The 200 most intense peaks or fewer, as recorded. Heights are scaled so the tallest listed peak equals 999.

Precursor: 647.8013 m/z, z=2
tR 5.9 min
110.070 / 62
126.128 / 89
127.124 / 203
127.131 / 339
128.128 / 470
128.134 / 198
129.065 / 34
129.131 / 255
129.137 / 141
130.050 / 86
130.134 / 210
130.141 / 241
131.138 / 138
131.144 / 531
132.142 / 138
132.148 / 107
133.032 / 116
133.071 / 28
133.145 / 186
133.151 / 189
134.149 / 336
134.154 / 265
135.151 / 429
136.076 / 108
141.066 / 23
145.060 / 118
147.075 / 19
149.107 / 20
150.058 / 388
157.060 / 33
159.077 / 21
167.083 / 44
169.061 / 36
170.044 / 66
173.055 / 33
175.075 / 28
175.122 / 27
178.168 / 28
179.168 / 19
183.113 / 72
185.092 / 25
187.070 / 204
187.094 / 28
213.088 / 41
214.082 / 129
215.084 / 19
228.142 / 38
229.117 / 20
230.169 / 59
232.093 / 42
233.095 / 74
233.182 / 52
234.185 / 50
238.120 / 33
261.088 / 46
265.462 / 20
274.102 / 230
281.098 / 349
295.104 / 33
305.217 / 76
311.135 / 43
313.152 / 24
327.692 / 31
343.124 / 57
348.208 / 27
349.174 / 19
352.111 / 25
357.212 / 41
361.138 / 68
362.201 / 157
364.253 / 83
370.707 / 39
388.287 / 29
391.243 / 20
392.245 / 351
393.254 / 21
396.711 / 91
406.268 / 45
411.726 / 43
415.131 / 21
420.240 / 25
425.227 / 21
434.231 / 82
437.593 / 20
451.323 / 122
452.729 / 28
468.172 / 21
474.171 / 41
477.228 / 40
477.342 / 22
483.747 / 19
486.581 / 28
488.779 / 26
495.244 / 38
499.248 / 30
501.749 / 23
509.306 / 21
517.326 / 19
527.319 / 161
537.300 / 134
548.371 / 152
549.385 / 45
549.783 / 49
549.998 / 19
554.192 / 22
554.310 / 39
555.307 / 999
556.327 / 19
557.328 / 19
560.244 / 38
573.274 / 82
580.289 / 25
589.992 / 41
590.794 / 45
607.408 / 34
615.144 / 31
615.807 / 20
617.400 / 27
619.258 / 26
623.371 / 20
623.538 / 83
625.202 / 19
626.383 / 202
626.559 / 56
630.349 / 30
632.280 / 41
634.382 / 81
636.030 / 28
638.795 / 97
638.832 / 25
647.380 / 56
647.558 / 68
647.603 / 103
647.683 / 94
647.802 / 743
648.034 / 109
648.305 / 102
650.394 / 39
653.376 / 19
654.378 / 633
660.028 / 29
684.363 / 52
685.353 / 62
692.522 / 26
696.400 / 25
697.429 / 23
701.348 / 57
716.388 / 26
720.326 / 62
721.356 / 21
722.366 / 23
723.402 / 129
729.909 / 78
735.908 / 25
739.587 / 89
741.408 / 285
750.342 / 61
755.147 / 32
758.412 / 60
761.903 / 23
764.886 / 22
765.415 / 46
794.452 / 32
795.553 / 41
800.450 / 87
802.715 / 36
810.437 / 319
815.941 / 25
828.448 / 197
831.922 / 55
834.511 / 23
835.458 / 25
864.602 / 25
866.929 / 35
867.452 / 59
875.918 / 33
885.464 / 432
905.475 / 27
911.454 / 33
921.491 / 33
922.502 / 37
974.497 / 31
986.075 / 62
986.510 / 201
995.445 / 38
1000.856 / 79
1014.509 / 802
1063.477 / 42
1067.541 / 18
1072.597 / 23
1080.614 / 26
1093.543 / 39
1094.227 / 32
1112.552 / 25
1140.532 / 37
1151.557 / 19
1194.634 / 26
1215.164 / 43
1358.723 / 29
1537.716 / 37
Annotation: reporter ion = 126.128; reporter ion = 127.124; reporter ion = 127.131; reporter ion = 128.128; reporter ion = 128.134; reporter ion = 129.131; reporter ion = 129.137; reporter ion = 130.134; reporter ion = 130.141; reporter ion = 131.138; reporter ion = 131.144; reporter ion = 132.142; reporter ion = 132.148; reporter ion = 133.145; reporter ion = 133.151; reporter ion = 134.149; reporter ion = 134.154; reporter ion = 135.151; immonium Y = 136.076; int SG = 145.060; y1 = 150.058; int GE-CO = 159.077; int GE-H2O = 169.061; int GE = 187.070; int SSG-H2O = 214.082; int SSG-H2O isotope = 215.084; int SSG = 232.093; int EM-CO = 233.095; int EM = 261.088; int SGE = 274.102; y2 = 281.098; a1 = 364.253; b1 = 392.245; a2 = 527.319; b2-H2O = 537.300; y5 = 554.192; b2 = 555.307; a3 = 626.383; p-H2O++ = 638.795; p++ = 647.802; p++ isotope = 648.305; b3 = 654.378; b4-H2O = 723.402; b4 = 741.408; a5 = 800.450; b5-H2O = 810.437; b5 = 828.448; b6-H2O = 867.452; b6 = 885.464; a7 = 986.510; b7 = 1014.509
Best match: (tmtpro)-SYVSSGEMM
Estimated confidence: confident
Molecular formula: C48[13C]7H88N10[15N]2O19S2
Calculated monoisotopic mass: 1293.5906 Da
Share of listed intensity explained: 67%
From protein: Glial fibrillary acidic protein (GFAP, P14136)
Specificity: one end was not made by the enzyme
Residues whose order the peaks leave open: none

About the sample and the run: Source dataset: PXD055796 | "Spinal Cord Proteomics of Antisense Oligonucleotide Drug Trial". The sample was taken from Homo sapiens. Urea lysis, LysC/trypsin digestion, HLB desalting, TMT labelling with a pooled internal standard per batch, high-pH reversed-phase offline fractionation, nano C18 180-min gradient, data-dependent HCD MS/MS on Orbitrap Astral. The sample: run type: fraction series; material: spinal cord tissue; extract: high-pH reversed-phase peptide fraction; fraction: 56. Enzyme used for proteolysis: trypsin. The spectra come from Orbitrap Astral, and fragmentation was by HCD.